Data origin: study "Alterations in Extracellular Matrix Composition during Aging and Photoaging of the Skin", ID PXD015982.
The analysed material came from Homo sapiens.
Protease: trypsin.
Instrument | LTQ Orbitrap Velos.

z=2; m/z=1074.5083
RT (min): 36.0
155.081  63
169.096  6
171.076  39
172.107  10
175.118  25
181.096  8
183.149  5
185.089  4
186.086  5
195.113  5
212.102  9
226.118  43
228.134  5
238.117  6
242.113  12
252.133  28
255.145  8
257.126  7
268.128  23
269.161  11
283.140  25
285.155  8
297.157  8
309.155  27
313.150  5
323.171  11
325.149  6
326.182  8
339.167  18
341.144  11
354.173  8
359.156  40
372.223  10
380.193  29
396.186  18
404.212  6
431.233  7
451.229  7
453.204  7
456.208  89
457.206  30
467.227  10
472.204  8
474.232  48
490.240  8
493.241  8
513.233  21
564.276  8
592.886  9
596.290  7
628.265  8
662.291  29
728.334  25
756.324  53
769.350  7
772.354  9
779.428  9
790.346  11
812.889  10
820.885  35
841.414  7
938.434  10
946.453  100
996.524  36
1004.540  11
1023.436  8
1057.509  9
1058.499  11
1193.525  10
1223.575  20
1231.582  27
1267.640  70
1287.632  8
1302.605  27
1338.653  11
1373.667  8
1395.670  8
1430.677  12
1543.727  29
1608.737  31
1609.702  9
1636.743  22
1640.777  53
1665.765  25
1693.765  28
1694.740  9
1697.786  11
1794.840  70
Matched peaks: 175.118 y(1) +R, 474.232 y(4) +P(+15.99)GE, 662.291 y(6) +GM, 790.346 y(7) +Q, 1231.582 y(12), 1302.605 y(13) +A, 1373.667 y(14) +A, 1430.677 y(15) +G, 772.354 y(16)(2+) +P(+15.99), 1640.777 y(17) +P, 820.885 y(17)(2+), 1697.786 y(18) +G, 1794.840 y(19) +P, 946.453 y(20)(2+) +P, 257.126 b(4), 354.173 b(5) +P, 451.229 b(6) +P, 1543.727 b(19), 457.206 y(4)-NH3, 490.240 b(7)-H2O, 1057.509 b(14)-H2O, 172.107 a(3), 326.182 a(5), 226.118 internal-AGP, 242.113 internal-P(+15.99)GA, 252.133 internal-GPP, 268.128 internal-GPP(+15.99), 297.157 internal-AAGP, 309.155 internal-GPPG, 313.150 internal-P(+15.99)GAA, 323.171 internal-AGPP, 325.149 internal-GPP(+15.99)G, 339.167 internal-PP(+15.99)GA, 467.227 internal-PP(+15.99)GAAG, 493.241 internal-PGPP(+15.99)GA
Shortlist:
  GAAGPPGPP(+15.99)GAAGTP(+15.99)GLQGMP(+15.99)GER 0.75
Precursor neutral mass: 2147.002 Da